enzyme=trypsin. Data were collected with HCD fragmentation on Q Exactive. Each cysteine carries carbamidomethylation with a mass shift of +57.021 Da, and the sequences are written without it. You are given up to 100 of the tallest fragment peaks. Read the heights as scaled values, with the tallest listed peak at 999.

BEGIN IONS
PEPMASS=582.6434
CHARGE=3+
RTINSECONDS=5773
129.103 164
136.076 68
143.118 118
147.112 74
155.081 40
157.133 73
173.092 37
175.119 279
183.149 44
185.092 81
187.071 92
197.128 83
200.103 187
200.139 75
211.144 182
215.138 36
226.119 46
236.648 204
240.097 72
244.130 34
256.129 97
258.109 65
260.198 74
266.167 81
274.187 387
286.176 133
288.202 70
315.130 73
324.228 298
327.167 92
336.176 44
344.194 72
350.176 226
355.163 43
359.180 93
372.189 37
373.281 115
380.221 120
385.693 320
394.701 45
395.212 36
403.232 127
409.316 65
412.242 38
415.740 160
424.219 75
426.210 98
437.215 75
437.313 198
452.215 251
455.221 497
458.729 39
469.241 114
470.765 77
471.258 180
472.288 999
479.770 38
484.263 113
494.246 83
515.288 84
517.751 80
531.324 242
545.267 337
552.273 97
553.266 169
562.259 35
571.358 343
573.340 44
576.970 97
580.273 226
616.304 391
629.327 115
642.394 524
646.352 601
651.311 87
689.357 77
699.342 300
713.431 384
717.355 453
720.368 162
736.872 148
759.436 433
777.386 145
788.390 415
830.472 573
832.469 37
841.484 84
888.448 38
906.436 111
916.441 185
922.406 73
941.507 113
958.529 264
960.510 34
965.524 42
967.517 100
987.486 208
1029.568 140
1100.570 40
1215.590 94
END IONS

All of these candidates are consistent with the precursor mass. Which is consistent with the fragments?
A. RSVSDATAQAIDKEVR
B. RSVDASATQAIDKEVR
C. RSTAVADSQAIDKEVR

Candidate A, RSVSDATAQAIDKEVR. Matched b and y fragment ions: 27 for A, 22 for B and 22 for C.

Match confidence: 99%
Peaks accounted for: 155.08 (internal AT-18); 173.09 (internal AT); 175.12 (y1); 187.07 (internal DA); 200.10 (internal AQ); 244.13 (internal DK); 266.17 (y4^2); 274.19 (y2); 350.18 (b7-18^2); 359.18 (b7^2); 372.19 (internal ATAQ); 380.22 (y6^2); 385.69 (b8-18^2); 394.70 (b8^2); 403.23 (y3); 415.74 (y7^2); 458.73 (b9^2); 470.77 (y8-18^2); 471.26 (y8-17^2); 479.77 (y8^2); 494.25 (b10^2); 515.29 (y9^2); 531.32 (y4); 545.27 (b5); 576.97 (p-17^3); 616.30 (b6); 629.33 (y5-17); 646.35 (y5); 689.36 (a7); 699.34 (b7-18); 717.36 (b7); 736.87 (b14^2); 759.44 (y6); 788.39 (b8); 830.47 (y7); 888.45 (a9); 916.44 (b9); 941.51 (y8-17); 958.53 (y8); 987.49 (b10); 1029.57 (y9); 1100.57 (b11); 1215.59 (b12)